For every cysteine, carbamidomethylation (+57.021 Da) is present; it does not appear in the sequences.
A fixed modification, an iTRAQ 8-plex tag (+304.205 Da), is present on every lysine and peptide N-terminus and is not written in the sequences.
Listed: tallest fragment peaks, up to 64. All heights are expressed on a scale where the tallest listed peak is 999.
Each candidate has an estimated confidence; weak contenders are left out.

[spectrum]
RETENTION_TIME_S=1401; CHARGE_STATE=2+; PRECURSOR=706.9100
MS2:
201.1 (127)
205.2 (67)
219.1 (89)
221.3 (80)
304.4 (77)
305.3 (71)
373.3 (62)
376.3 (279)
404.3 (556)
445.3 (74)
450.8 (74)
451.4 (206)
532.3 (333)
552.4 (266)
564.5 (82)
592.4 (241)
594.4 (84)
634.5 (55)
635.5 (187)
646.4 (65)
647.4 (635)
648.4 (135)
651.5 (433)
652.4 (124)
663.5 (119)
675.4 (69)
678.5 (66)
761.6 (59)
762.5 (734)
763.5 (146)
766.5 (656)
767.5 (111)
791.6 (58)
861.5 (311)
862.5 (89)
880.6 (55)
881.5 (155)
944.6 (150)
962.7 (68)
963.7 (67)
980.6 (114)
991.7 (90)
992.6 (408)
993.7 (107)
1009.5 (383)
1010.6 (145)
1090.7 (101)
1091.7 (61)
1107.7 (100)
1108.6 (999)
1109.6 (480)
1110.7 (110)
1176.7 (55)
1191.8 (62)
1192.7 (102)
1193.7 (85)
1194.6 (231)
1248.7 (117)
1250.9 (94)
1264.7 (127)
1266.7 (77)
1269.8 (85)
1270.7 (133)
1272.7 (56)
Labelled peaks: y1 at 451.4, y2 at 552.4, y3 at 651.5, y4 at 766.5, y5 at 881.5, y6 at 1009.5, b1 at 404.3, b2 at 532.3, b3 at 647.4, b4 at 762.5, b5 at 861.5, b6 at 962.7, y3-NH3 at 634.5, b6-H2O at 944.6, a1 at 376.3, b3 iso1 at 648.4, y3 iso1 at 652.4, b4 iso1 at 763.5, y4 iso1 at 767.5, b5 iso1 at 862.5, y6 iso1 at 1010.6
First choice: VQDDVTK
Match confidence: 0.99
Close rivals: none
Molecular formula: C47[13C]14H105N15[15N]2O20
Mass error: -5.5 ppm
Explained intensity: 51%
Backbone bonds with an ion: 6 of 6
Order not shown by the fragments: none

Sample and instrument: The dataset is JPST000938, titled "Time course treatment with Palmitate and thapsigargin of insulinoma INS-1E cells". Origin (species): Rattus rattus. Experimental condition: material: INS-1E insulinoma cells; strain: INS-1E. The protease used was trypsin. Measured on LTQ Orbitrap Velos (CID). MS2 resolution: low (0.5 m/z tolerance).